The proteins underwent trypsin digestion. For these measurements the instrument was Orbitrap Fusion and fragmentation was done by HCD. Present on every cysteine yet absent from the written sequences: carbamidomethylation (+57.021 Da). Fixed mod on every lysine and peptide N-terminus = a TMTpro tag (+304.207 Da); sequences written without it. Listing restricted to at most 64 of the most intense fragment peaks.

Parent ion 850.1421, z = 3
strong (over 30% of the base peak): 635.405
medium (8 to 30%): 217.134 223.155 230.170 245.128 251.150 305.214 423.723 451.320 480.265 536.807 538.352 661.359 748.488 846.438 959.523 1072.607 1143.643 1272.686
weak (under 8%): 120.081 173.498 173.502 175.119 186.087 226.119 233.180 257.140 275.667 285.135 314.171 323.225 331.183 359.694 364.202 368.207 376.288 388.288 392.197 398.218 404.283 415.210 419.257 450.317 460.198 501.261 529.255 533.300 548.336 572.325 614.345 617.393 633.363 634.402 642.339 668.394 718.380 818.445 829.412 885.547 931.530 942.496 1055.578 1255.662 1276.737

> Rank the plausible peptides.
NNQGQLIAEPFFHLPSK (confidence 99%)

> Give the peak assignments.
120.081 (imm F); 186.087 (internal-QG); 217.134 (internal-PF-CO); 223.155 (internal-HL-CO); 245.128 (internal-PF); 251.150 (internal-HL); 257.140 (internal-FH-CO); 285.135 (internal-FH); 305.214 (cleaved tag); 314.171 (internal-IAE); 392.197 (internal-PFF); 398.218 (internal-FHL); 419.257 (b1); 451.320 (y1); 529.255 (internal-PFFH); 533.300 (b2); 538.352 (y2); 617.393 (y3-H2O); 633.363 (a3); 635.405 (y3); 642.339 (internal-PFFHL); 661.359 (b3); 718.380 (b4); 748.488 (y4); 818.445 (a5); 829.412 (b5-NH3); 846.438 (b5); 885.547 (y5); 931.530 (a6); 942.496 (b6-NH3); 959.523 (b6); 1055.578 (b7-NH3); 1072.607 (b7); 1143.643 (b8); 1255.662 (b9-NH3); 1272.686 (b9); 1276.737 (y8)

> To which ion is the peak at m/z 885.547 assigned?
It is y5 at m/z 885.547: the last 5 residues (HLPSK), charge 1+.

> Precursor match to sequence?
The error is -2.0 ppm relative to the theoretical m/z of 850.1438.

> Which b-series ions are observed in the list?
b1, b2, b3, b4, b5, b6, b7, b8 and b9.